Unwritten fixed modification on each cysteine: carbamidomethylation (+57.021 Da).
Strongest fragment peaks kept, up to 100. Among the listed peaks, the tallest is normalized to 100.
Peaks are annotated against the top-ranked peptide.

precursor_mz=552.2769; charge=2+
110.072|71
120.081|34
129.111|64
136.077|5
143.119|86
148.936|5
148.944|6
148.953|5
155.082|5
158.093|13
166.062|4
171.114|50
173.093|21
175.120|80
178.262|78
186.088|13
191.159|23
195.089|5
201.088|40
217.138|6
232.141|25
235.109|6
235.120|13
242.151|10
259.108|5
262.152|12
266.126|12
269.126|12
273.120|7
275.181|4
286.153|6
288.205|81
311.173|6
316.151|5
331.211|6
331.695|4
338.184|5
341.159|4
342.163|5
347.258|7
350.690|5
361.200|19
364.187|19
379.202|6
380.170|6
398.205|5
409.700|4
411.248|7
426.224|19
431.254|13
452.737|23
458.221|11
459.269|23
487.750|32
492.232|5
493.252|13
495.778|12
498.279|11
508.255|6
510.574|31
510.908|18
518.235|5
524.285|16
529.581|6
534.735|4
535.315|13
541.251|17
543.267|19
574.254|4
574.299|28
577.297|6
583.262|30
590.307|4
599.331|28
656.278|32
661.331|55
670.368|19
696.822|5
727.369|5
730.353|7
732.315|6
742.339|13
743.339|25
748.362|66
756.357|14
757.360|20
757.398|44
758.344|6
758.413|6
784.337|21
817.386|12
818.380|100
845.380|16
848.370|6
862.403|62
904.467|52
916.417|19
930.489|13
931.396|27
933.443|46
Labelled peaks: 175.120 = y1 +R, 232.141 = y2 +G, 331.211 = y3 +V, 459.269 = y4 +Q, 574.299 = y5 +D, 661.331 = y6 +S, 748.362 = y7 +S, 862.403 = y8 +N, 933.443 = y9 +A, 171.114 = b2 +GL, 242.151 = b3 +A, 158.093 = y1-NH3, 730.353 = y7-H2O, 845.380 = y8-NH3, 916.417 = y9-NH3, 458.221 = y9-H2O^2, 338.184 = b4-H2O, 143.119 = a2, 273.120 = int(ANS)
Peptide candidates:
1) GLANSSDQVGR, 99%
Modifications: none; Chemical formula: C43H74N16O18; Monoisotopic mass: 1102.5367 Da; Intensity explained: 31%; Backbone bonds with an ion: 9 of 10; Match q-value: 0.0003; Protein match: Probable dehydrogenase protein (RHE_CH01727, Q2K9G4); Protein's organism: Rhizobium etli; Stretches of unproven order: G1-L2

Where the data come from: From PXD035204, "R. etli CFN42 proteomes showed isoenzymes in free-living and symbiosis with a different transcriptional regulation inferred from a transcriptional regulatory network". Sample species: Rhizobium etli CFN 42. Conditions of this sample: strain: CFN42; material: bacteroids from root nodules; setting: symbiosis with Phaseolus vulgaris; time: 18 days post-inoculation. The proteins were cleaved with trypsin. Data were collected with HCD fragmentation on LTQ.